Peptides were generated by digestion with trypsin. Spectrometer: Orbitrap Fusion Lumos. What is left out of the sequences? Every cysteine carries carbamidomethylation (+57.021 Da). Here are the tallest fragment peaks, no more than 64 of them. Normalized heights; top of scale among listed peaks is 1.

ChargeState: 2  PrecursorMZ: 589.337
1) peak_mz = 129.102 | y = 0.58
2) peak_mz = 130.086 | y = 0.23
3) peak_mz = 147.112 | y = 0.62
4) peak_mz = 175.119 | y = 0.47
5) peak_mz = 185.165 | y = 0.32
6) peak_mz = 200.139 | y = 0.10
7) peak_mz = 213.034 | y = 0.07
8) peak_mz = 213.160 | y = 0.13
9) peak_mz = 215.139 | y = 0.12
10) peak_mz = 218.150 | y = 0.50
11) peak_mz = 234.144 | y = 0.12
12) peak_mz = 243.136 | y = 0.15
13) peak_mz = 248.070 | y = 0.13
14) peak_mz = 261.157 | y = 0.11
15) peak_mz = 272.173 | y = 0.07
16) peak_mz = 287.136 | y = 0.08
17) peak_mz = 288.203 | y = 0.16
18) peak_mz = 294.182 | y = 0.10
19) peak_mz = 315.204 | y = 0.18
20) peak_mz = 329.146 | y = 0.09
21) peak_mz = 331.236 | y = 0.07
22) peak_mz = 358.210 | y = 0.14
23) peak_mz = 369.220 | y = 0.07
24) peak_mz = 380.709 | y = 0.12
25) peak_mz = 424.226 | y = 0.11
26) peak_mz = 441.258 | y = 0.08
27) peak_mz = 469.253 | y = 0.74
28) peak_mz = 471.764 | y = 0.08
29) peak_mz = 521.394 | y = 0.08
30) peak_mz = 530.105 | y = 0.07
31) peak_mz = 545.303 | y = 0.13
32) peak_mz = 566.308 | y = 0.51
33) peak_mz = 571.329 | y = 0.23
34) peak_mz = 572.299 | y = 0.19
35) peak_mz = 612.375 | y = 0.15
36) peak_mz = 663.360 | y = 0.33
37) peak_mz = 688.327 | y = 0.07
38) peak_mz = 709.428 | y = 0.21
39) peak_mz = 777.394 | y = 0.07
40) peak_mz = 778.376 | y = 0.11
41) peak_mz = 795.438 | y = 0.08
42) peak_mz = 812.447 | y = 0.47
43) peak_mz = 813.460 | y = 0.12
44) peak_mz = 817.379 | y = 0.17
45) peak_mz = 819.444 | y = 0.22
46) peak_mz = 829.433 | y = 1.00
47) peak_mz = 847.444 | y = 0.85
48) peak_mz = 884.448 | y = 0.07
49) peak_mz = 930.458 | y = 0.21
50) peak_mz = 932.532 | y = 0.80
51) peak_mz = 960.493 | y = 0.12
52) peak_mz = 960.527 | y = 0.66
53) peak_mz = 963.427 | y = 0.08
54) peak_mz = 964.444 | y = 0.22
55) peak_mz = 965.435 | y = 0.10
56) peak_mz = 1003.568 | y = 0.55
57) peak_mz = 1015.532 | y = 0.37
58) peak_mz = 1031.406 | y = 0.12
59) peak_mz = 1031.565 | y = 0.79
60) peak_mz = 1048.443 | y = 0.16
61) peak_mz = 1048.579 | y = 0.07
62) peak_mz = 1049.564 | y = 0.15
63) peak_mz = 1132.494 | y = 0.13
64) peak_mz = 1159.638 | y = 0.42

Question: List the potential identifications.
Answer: RPSQPPPSLAK
Confidence: almost certain
Next best: none

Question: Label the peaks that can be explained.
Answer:
y1 147.112
y2 218.150
y3 331.236
y6 612.375
y7 709.428
b4 469.253
b5 566.308
b6 663.360
b7^2+ 380.709
b8 847.444
b8^2+ 424.226
b9 960.527
b10 1031.565
y1-H2O 129.102
y1-NH3 130.086
y2-H2O 200.139
y10-H2O 1003.568
b8-H2O 829.433
b9-H2O^2+ 471.764
a4 441.258
a8 819.444
a9 932.532
Likely also present: SCLEDTNPNK, charge 2, m/z 589.26; its peaks: b2 248.070, y2 261.157, y3 358.210, y6 688.327, y8 930.458, b9 1031.406